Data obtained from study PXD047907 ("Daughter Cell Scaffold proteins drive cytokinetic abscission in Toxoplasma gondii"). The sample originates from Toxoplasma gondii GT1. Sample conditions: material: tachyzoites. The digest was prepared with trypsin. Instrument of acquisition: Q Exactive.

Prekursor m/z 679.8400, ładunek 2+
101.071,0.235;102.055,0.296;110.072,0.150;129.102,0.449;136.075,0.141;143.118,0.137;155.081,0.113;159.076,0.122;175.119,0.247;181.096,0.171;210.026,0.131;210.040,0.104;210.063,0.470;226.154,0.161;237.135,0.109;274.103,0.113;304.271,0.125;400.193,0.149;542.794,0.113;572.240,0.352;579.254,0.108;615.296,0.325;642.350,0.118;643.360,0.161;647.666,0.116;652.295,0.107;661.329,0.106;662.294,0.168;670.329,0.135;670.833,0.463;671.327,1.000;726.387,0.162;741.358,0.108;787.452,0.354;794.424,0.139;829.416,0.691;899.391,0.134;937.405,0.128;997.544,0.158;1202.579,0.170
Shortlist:
  RGGEGDLASQGVGR, probability 90%
Formula: C53H91N21O21
Explained intensity: 37%
Bond coverage: 4 of 13
Protein match: Putative omega secalin (TGGT1_231960, S7WBR2)
Protein positions: 406-419
Protein's organism: Toxoplasma gondii
Stretches of unproven order: G2-E4, G5-D6, L7-G13
Fragment annotation:
101.07 immonium Q
102.06 immonium E
175.12 y1
400.19 b4
572.24 b6
670.83 p-H2O++
671.33 p-NH3++
787.45 y8
1202.58 y13